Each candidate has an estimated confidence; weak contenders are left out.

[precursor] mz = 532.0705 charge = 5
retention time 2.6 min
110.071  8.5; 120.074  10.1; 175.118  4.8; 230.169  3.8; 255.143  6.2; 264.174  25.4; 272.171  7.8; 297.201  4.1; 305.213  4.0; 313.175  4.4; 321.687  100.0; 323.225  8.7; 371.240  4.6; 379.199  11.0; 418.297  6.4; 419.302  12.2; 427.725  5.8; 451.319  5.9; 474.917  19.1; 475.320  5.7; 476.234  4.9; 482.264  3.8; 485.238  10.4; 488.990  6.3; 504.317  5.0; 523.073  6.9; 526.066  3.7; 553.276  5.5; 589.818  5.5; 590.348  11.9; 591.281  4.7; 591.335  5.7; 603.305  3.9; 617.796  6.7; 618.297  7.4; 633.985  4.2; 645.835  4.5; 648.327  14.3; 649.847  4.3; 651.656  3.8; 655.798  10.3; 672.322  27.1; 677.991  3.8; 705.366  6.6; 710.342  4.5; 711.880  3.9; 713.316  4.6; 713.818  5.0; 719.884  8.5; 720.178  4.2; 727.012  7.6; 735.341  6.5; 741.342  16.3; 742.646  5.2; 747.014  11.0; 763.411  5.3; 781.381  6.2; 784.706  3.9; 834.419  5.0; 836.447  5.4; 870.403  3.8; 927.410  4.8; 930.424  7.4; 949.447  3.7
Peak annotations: 175.118 (y_1 +R), 272.171 (y_2 +P), 371.240 (y_3 +V), 264.174 (y_4++ +R), 321.687 (y_5++ +D), 379.199 (y_6++ +D), 485.238 (y_8++ +PD), 711.880 (y_12++), 474.917 (y_12+++), 747.014 (y_19+++), 418.297 (b_1 +(+304.21)-L), 475.320 (b_2 +G), 590.348 (b_3 +D), 705.366 (b_4 +D), 834.419 (b_5 +E), 949.447 (b_6 +D), 553.276 (b_7++ +R), 617.796 (b_8++ +E), 633.985 (b_14+++), 672.322 (b_15+++ +D), 255.143 (y_2-NH3), 313.175 (y_5-NH3++), 476.234 (y_8-H2O++), 305.213 (intact tag), 618.297 (b_8++ M+1)
Match: (+304.21)-LGDDEDREPSLRPDDDRVPR (secure, 99%)
PTMs: a TMTpro tag on the N-terminus
Elemental formula: C103[13C]7H179N33[15N]2O41
Calculated monoisotopic mass: 2655.3173 Da
Precursor error: -0.5 ppm
Explained intensity: 56%
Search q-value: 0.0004
Protein: Eukaryotic translation initiation factor 3 subunit A (EIF3A, Q14152)

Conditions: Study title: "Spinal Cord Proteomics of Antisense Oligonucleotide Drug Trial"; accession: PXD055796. Sample: Homo sapiens. Sample details: run type: fraction series; material: spinal cord tissue; extract: high-pH reversed-phase peptide fraction; fraction: 28. Cleaved with trypsin. The instrument was Orbitrap Astral, and the fragmentation method was HCD.